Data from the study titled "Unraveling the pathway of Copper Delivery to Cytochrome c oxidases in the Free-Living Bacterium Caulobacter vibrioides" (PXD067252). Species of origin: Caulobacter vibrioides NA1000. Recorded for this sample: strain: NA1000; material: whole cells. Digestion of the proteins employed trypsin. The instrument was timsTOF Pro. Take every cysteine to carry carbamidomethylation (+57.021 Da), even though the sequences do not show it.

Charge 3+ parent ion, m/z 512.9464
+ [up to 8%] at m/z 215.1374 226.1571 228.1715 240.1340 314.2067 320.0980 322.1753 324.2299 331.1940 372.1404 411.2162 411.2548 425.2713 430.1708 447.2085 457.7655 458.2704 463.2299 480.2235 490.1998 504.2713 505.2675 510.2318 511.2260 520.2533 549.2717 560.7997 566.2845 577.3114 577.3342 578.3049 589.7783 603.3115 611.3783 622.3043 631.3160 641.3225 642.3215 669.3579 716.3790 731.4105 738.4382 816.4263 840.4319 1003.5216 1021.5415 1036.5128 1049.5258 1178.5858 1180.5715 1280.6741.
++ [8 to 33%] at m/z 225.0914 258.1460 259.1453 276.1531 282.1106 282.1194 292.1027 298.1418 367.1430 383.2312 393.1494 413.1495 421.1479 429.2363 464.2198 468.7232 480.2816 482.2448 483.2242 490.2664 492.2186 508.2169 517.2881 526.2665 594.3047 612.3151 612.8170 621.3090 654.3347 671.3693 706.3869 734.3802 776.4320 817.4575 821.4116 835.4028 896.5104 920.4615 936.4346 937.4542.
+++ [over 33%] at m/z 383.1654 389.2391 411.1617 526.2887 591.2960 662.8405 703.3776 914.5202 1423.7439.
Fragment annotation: 258.1460 [y(2)-H2O+], 276.1531 [y(2)+], 314.2067 [b(3)+], 324.2299 [internal PLL], 389.2391 [y(3)+], 411.1617 [internal TGDH], 429.2363 [internal LLSD], 457.7655 [y(8)++], 463.2299 [internal DHPL], 504.2713 [y(4)+], 517.2881 [b(10)++], 526.2887 [y(9)++], 591.2960 [y(5)+], 603.3115 [y(11)-H2O++], 612.3151 [y(11)++], 654.3347 [y(12)-NH3++], 662.8405 [y(12)++], 703.3776 [y(13)-H2O++], 817.4575 [y(7)+], 896.5104 [y(8)-H2O+], 914.5202 [y(8)+], 1423.7439 [y(13)+]
Peptide: LVTGDHPLLSDLEK, firm, 99%
Formula: C68H113N17O23
Mass error: -1.4 ppm
Share of listed intensity explained: 45%
Bond coverage: 10 of 13
Taxon: Caulobacter vibrioides
Neutral mass: 1535.817 Da
Order not fixed by the main ion series: G4-D5, E13-K14